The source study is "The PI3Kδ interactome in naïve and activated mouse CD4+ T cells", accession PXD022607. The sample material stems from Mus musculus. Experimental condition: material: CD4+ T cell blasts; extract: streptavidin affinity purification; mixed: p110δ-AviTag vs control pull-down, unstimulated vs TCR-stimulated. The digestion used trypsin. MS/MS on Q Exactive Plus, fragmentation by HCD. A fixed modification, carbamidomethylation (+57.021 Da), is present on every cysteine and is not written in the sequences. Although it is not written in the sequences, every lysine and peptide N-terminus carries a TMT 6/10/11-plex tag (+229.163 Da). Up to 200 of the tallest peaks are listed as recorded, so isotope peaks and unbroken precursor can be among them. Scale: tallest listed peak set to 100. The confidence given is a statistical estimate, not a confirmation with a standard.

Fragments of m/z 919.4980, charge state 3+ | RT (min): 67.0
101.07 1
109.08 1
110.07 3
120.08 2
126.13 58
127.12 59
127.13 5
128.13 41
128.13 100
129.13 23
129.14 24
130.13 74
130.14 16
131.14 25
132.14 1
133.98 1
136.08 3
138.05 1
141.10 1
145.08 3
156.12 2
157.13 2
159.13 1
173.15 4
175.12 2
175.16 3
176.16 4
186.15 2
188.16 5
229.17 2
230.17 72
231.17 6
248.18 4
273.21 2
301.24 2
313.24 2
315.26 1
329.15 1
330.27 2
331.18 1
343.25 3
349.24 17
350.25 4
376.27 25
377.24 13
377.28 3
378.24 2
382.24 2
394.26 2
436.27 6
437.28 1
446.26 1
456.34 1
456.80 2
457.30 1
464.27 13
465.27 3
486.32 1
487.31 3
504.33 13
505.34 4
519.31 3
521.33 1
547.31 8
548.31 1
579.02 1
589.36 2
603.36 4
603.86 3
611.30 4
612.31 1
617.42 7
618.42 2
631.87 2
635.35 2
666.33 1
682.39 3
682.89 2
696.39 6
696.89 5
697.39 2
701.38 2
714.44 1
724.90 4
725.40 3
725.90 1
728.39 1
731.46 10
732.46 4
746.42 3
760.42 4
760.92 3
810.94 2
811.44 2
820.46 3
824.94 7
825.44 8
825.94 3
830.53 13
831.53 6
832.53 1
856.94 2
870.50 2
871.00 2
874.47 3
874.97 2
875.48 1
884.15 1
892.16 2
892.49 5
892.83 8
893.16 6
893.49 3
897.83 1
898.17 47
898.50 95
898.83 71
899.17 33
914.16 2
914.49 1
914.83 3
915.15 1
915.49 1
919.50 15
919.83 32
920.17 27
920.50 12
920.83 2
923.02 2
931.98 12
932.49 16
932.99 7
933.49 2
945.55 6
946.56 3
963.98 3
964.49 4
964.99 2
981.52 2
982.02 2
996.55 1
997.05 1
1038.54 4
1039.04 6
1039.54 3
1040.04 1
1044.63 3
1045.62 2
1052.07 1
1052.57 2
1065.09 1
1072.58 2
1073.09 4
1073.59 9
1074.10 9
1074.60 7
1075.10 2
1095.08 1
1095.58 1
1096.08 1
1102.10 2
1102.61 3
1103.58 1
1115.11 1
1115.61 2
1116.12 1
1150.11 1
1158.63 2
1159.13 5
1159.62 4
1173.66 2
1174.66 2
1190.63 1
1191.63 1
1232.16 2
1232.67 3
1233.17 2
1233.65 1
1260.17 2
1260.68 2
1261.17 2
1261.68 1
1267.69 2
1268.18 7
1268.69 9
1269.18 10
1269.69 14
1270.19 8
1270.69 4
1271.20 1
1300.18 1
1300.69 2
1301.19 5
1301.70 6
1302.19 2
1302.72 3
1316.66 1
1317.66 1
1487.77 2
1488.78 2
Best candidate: FSM[Oxidation]PGFKGEGAEVDVNLQK, probability 0.99
Modifications: oxidation on M3; Molecular formula: C115[13C]12H201N26[15N]3O36S; Calculated monoisotopic mass: 2755.4823 Da; Error: -3.7 ppm; Share of listed intensity explained: 74%; From protein: AHNAK nucleoprotein (Ahnak, E9Q616); Location: 1637-1655; Species: Mus musculus; Precursor neutral mass: 2755.472 Da
Explained peaks: y1 = 376.27, y2 = 504.33, y3 = 617.42, y4 = 731.46, y5 = 830.53, y6 = 945.55, y7 = 1044.63, y8 = 1173.66, y12 = 1487.77, y13^2 = 923.02, y16^2 = 1073.59, y18^2 = 1190.63, b1 = 377.24, b2 = 464.27, b3 = 611.30, b7^2 = 635.35, b9^2 = 728.39, b12^2 = 856.94, b14^2 = 963.98, y2-18 = 486.32, y2-17 = 487.31, y4-17 = 714.44, y16-17^2 = 1065.09, y18-64^2 = 1158.63, b2-18 = 446.26, b3-64 = 547.31, b5-64 = 701.38, a1 = 349.24, a2 = 436.27, prec-64^3 = 898.17, prec^3 = 919.50, int(DVN) = 329.15, immonium Q = 101.07, immonium F = 120.08, intact tag = 230.17, reporter ion = 126.13, reporter ion = 127.12, reporter ion = 127.13, reporter ion = 128.13, reporter ion = 128.13, reporter ion = 129.13, reporter ion = 129.14, reporter ion = 130.13, reporter ion = 130.14, reporter ion = 131.14, reporter ion 13C = 132.14, intact tag 13C = 231.17, a1 13C = 350.25, y1 13C = 377.28, b1 13C = 378.24, a2 13C = 437.28, b2 13C = 465.27, y2 13C = 505.34, b3-64 13C = 548.31, b3 13C = 612.31, y3 13C = 618.42, y4 13C = 732.46, y5 13C = 831.53, y5 13C2 = 832.53, prec-64^3 13C = 898.50, prec-64^3 13C2 = 898.83, prec-64^3 13C3 = 899.17, prec^3 13C = 919.83, prec^3 13C2 = 920.17, prec^3 13C3 = 920.50, y6 13C = 946.56, b14^2 13C = 964.49, b14^2 13C2 = 964.99, y16^2 13C = 1074.10, y16^2 13C2 = 1074.60, y16^2 13C3 = 1075.10, y8 13C = 1174.66, y12 13C = 1488.78